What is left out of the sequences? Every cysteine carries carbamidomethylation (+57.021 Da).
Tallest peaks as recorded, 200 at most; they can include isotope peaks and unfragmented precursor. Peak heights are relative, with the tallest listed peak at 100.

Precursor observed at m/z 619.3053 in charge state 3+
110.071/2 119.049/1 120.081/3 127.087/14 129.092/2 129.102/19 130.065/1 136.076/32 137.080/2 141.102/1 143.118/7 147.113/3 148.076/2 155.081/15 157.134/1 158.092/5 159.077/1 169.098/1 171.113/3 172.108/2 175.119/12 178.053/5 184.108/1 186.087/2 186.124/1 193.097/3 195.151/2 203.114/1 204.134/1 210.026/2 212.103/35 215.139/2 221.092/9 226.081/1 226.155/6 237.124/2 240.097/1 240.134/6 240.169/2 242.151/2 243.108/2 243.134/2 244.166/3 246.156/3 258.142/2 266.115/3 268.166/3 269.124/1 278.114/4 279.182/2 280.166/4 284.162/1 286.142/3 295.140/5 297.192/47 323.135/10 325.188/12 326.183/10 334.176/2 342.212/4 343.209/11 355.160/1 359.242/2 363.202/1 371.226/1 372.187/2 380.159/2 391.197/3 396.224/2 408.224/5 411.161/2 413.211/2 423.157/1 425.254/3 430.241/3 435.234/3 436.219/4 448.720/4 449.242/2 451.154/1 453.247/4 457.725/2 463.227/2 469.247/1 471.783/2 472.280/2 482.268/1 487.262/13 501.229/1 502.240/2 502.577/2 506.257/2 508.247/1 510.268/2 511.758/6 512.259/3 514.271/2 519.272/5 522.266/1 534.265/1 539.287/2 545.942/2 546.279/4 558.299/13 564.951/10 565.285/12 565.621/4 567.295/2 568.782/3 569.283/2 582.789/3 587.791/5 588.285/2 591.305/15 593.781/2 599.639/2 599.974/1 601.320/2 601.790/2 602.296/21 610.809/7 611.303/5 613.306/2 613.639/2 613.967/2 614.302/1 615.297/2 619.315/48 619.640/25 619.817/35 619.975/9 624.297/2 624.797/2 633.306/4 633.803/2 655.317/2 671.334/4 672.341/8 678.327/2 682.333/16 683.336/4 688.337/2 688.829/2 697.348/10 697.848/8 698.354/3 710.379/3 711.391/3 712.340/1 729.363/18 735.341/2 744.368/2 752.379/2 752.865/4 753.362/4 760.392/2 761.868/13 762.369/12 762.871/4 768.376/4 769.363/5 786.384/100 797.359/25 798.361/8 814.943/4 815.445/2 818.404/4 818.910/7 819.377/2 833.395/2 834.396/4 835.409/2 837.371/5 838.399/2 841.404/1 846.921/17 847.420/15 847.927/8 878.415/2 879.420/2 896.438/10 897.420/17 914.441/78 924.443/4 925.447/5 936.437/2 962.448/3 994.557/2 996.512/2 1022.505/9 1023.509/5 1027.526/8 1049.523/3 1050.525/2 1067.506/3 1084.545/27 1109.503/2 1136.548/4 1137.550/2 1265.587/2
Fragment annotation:
175.119: y1 +R
246.156: y2 +A
359.242: y3 +I
519.272: y4 +C
682.333: y5 +Y
797.359: y6 +D
925.447: y7 +K
1022.505: y8 +P
511.758: y8 2+
1136.548: y9 +N
568.782: y9 2+
1265.587: y10 +E
633.306: y10 2+
697.348: y11 2+ +K
761.868: y12 2+ +E
508.247: y12 3+
818.404: y13 2+ +L
545.942: y13 3+
846.921: y14 2+ +G
564.951: y14 3+
221.092: b2 +YG
334.176: b3 +L
591.305: b5 +EK
834.396: b7 +EN
587.791: b10 2+ +PKD
841.404: b14 2+
158.092: y1-NH3
342.212: y3-NH3
502.240: y4-NH3
624.297: y10-H2O 2+
688.337: y11-H2O 2+
688.829: y11-NH3 2+
752.865: y12-H2O 2+
838.399: y14-NH3 2+
193.097: a2
613.306: parent-H2O 3+
371.226: LEK internal
372.187: KEN internal
501.229: EKEN internal
136.076: immonium Y
137.080: immonium Y isotope
512.259: y8 2+ isotope
546.279: y13 3+ isotope
565.285: y14 3+ isotope
565.621: y14 3+ 2nd isotope
569.283: y9 2+ isotope
613.639: parent-H2O 3+ isotope
624.797: y10-H2O 2+ isotope
633.803: y10 2+ isotope
683.336: y5 isotope
697.848: y11 2+ isotope
698.354: y11 2+ 2nd isotope
753.362: y12-H2O 2+ isotope
762.369: y12 2+ isotope
762.871: y12 2+ 2nd isotope
798.361: y6 isotope
818.910: y13 2+ isotope
847.420: y14 2+ isotope
847.927: y14 2+ 2nd isotope
1023.509: y8 isotope
1137.550: y9 isotope
Rank 1: YGLEKENPKDYCIAR (0.99)
PTMs: only the fixed ones | Monoisotopic mass: 1854.8934 Da | Precursor error: +0.3 ppm | Intensity explained: 29% | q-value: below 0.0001 | Organism: Mus musculus | Observed mass: 1854.894 Da | Residues the ladder does not order: none

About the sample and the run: The specimen is from Mus musculus. Sample details: material: keratinocytes; genotype: Cre-inducible TurboID-MAP3K1 transgenic. enzyme=trypsin. Acquired on Orbitrap Eclipse with HCD.